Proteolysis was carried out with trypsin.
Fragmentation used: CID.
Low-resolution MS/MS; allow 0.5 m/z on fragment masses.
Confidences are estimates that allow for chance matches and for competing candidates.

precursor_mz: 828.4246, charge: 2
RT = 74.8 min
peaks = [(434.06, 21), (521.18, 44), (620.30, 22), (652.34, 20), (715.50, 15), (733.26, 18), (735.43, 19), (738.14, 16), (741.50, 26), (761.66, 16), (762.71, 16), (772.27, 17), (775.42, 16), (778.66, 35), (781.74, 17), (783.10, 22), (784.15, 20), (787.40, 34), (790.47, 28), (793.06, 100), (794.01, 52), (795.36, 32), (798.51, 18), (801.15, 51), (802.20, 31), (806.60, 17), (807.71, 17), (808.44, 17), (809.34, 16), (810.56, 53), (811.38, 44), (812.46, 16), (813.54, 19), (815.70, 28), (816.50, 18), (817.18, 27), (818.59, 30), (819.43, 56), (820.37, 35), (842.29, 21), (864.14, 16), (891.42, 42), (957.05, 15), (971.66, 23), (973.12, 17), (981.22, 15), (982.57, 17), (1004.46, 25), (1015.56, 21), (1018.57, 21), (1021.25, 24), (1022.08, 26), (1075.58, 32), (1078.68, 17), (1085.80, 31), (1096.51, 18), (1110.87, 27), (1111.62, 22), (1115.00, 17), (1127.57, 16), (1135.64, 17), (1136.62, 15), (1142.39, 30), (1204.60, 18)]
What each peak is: 434.06 y4 | 521.18 y5 +S | 620.30 y6 +V | 733.26 y7 +L | 820.37 y8 +S | 891.42 y9 +A | 1004.46 y10 +L | 1075.58 y11 +A | 652.34 b6 | 1135.64 b11 | 1018.57 b10-H2O | 1204.60 b12-H2O | 808.44 a8 | 819.43 precursor-H2O(2+) | 1136.62 b11 isotope
Sequence: YFAAQALASLVSN(deam)GSR - 95%
Modifications: deamidation on N13 | Mass error: +1.9 ppm | Bonds covered: 8 of 15 | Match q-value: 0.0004 | Observed mass: 1654.835 Da | Order not shown by the fragments: Y1-Q5, N13-R16